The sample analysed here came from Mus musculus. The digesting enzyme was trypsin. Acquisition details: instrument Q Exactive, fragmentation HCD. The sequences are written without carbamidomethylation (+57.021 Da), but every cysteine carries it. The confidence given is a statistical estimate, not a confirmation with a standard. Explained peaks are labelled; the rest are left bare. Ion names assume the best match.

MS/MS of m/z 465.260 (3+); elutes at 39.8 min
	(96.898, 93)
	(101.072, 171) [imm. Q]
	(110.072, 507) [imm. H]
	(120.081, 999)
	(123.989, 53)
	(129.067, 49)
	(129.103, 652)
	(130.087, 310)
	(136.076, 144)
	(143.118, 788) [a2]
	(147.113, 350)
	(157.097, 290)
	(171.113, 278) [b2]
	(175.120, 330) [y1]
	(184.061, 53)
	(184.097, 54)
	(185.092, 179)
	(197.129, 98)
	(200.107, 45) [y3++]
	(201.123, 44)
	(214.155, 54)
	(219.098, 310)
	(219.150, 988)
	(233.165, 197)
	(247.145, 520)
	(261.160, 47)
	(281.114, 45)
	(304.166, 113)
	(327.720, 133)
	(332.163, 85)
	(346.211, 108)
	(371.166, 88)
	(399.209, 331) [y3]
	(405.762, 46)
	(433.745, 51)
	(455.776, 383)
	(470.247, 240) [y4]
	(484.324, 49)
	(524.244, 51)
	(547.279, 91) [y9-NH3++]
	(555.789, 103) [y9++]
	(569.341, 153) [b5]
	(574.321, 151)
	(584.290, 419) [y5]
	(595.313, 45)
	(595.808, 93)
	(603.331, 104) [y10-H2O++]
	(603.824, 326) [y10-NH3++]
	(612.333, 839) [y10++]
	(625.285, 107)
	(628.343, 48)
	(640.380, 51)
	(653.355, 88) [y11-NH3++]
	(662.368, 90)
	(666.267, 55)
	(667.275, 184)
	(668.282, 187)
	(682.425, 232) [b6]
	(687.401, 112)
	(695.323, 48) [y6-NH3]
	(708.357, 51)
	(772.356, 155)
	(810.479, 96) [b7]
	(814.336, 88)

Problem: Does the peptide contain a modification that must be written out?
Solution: No, none.

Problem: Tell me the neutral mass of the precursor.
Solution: The value is 1392.758 Da, the product of (m/z − 1.00728) and 3.

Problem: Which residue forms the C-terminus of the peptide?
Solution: Arginine, R.

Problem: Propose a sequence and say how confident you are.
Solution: AVIREIQNASHR (confidence 99%)